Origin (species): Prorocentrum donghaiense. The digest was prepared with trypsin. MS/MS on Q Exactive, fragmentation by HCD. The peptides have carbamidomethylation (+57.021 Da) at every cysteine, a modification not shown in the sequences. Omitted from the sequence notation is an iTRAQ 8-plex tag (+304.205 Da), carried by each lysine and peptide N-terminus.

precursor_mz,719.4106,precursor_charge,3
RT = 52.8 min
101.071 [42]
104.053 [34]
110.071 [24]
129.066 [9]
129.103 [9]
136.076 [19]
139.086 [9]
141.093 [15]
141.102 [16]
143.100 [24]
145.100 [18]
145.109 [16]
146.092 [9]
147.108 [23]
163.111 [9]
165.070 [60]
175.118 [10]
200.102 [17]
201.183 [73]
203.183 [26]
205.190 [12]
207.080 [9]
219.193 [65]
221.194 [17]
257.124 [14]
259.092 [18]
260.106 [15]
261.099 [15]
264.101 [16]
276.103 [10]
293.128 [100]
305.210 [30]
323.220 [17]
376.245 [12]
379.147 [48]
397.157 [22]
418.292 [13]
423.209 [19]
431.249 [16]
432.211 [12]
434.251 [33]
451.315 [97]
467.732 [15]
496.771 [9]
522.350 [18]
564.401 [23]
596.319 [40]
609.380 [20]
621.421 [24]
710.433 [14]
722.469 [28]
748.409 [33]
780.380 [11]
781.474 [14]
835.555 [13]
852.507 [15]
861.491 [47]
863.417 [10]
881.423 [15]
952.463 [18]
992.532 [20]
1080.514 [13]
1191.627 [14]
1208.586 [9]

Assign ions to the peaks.
m/z 451.315: y1
m/z 564.401: y2
m/z 621.421: y3
m/z 722.469: y4
m/z 835.555: y5
m/z 434.251: b1
m/z 780.380: b4
m/z 881.423: b5
m/z 952.463: b6
m/z 1080.514: b7
m/z 1208.586: b8
m/z 863.417: b5-H2O
m/z 101.071: immonium Q
m/z 104.053: immonium M
m/z 305.210: tag ion

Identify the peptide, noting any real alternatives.
1. EMNTTAQQLLTGIK, 99%

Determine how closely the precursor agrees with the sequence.
The calculated m/z comes out at 719.4117, for an error of -1.5 ppm.

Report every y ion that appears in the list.
y1, y2, y3, y4 and y5.

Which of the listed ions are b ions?
b1, b4, b5, b6, b7 and b8.